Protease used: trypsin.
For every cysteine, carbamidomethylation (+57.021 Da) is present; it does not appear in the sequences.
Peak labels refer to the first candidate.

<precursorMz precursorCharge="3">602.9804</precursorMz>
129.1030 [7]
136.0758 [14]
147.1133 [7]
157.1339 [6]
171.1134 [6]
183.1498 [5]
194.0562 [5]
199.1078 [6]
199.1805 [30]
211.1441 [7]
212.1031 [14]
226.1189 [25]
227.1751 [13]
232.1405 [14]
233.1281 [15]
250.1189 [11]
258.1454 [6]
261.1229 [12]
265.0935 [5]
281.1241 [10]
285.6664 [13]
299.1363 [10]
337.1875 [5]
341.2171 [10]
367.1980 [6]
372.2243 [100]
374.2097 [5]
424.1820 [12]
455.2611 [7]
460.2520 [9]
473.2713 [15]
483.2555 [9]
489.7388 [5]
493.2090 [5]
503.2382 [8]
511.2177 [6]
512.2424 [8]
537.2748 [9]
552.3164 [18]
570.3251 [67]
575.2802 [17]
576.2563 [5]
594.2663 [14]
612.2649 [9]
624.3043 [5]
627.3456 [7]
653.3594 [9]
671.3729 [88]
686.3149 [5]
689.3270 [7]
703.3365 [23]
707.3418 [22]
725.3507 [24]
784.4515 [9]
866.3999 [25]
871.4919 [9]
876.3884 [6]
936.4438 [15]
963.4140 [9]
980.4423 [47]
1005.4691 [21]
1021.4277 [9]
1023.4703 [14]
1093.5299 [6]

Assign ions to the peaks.
147.1133 y1 +K, 372.2243 y3 +PQ, 473.2713 y4 +T, 570.3251 y5 +P, 285.6664 y5(2+), 671.3729 y6 +T, 784.4515 y7 +I, 871.4919 y8 +S, 211.1441 b2 +IP, 374.2097 b3 +Y, 537.2748 b4 +Y, 624.3043 b5 +S, 725.3507 b6 +T, 936.4438 b8 +PN, 1023.4703 b9 +S, 129.1030 y1-H2O, 258.1454 y2-NH3, 455.2611 y4-H2O, 552.3164 y5-H2O, 653.3594 y6-H2O, 707.3418 b6-H2O, 1005.4691 b9-H2O, 183.1498 a2, 171.1134 int. TP-CO, 199.1078 int. TP, 212.1031 int. PN, 226.1189 int. PQ, 233.1281 int. PY-CO, 261.1229 int. PY, 281.1241 int. PNS-H2O, 299.1363 int. PNS, 511.2177 int. PYYS, 612.2649 int. PYYST, 136.0758 imm. Y

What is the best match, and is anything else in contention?
IPYYSTPNSITPTPQK (0.98)
Probable second peptide in the scan: LLNYQDLDGR, charge 2, m/z 603.81; its peaks: 227.1751 b2, 232.1405 y2, 341.2171 b3, 460.2520 y4, 575.2802 y5, 703.3365 y6, 866.3999 y7, 980.4423 y8, 1093.5299 y9